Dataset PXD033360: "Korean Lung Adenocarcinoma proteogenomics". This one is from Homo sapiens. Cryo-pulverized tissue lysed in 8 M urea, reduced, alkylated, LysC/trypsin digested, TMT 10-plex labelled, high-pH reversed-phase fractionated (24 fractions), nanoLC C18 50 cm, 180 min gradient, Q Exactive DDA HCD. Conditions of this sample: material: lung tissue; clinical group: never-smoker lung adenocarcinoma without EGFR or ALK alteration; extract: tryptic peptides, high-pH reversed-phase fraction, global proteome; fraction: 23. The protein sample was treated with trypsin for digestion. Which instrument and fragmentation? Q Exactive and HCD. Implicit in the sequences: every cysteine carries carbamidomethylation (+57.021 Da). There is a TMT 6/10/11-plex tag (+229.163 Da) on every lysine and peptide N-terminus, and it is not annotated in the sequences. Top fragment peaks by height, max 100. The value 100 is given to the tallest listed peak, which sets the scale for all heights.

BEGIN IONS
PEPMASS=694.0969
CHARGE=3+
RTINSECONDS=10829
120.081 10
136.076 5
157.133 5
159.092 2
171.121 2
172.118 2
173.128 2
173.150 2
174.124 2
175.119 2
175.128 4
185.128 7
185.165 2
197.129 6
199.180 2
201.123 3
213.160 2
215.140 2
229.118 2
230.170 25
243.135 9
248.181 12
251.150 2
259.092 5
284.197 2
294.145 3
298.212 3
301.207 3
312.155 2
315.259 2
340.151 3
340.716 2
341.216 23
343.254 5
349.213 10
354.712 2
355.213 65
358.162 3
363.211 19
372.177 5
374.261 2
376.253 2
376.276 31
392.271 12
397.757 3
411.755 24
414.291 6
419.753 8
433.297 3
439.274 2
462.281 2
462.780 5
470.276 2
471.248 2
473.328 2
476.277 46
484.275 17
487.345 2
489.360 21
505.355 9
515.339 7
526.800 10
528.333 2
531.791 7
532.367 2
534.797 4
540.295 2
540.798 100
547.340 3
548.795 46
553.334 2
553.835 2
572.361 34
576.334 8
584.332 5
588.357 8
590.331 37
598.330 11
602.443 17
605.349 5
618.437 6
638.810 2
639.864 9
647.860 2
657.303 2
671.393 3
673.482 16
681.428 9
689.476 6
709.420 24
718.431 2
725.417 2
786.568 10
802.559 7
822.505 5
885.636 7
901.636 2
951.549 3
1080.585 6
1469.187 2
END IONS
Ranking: unknown
Neutral mass: 2079.269 Da